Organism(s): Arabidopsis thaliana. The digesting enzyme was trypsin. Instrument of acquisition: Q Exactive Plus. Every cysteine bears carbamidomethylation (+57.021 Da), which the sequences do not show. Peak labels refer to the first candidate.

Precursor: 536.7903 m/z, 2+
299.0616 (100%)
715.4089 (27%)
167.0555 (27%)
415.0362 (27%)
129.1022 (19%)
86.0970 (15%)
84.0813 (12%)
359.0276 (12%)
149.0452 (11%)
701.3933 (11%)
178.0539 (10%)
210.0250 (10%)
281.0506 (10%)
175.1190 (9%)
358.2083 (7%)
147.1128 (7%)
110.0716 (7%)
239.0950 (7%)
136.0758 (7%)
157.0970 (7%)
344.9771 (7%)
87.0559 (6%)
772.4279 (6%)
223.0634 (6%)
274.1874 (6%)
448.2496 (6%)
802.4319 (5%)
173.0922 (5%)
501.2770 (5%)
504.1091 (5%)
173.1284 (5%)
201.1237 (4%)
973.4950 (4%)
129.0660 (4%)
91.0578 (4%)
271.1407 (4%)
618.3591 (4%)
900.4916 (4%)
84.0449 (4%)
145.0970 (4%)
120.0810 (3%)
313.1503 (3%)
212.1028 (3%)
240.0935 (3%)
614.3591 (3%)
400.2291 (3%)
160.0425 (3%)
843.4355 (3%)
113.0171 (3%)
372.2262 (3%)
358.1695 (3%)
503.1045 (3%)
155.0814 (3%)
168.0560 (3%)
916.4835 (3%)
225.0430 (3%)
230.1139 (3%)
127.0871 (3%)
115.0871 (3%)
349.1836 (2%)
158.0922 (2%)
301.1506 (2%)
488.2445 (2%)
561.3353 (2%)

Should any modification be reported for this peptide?
Negative.

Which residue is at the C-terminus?
R = arginine.

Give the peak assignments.
175.1190 is y1+ +R | 349.1836 is y3+ +SS | 448.2496 is y4+ +V | 561.3353 is y5+ +I | 618.3591 is y6+ +G | 715.4089 is y7+ +P | 358.2083 is y7++ | 802.4319 is y8+ +S | 916.4835 is y9+ +N | 973.4950 is y10+ +G | 157.0970 is b2+ +VG | 271.1407 is b3+ +N | 358.1695 is b4+ +S | 158.0922 is y1-NH3+ | 129.1022 is a2+ | 86.0970 is imm(L/I) | 87.0559 is imm(N)

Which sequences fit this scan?
1. VGNSPGIVSSR: 99%

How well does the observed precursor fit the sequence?
Referenced to the computed m/z of 536.7909, the error is -1.1 ppm.

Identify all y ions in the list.
y1, y3, y4, y5, y6, y7, y8, y9 and y10.

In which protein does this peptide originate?
Geranylgeranyl transferase type-2 subunit alpha 1 (RGTA1, Q8VYB7), residues 343 to 353; the same sequence is also encoded elsewhere (other genes: 3).